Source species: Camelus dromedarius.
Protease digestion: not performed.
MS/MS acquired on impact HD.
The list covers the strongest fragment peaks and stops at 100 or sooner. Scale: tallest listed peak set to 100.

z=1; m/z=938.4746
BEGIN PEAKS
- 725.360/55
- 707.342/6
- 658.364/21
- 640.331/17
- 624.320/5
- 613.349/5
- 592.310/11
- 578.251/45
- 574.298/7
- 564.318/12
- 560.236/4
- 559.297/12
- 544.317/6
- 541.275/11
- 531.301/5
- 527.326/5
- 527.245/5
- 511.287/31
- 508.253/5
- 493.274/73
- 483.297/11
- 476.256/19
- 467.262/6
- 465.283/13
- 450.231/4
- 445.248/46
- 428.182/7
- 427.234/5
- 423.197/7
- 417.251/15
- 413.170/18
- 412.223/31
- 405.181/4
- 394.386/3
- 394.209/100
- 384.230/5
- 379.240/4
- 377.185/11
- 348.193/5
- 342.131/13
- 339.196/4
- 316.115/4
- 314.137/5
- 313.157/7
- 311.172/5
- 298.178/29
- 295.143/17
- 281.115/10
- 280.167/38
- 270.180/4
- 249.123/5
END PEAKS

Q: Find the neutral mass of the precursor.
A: By the relation M = (m/z − 1.00728) × 1, M is 937.467 Da.

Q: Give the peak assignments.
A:
281.115 → y(2)
428.182 → y(3)
527.245 → y(4)
725.360 → y(6)
311.172 → b(3)
412.223 → b(4)
511.287 → b(5)
658.364 → b(6)
707.342 → y(6)-H2O
394.209 → b(4)-H2O
493.274 → b(5)-H2O
640.331 → b(6)-H2O
384.230 → a(4)
483.297 → a(5)
280.167 → PTV-H2O internal
295.143 → FF internal
298.178 → PTV internal
313.157 → NPT internal
348.193 → TVF internal
445.248 → PTVF internal
592.310 → PTVFF internal

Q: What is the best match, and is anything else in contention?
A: VNPTVFFD, 0.99

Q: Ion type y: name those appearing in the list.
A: y2, y3, y4 and y6.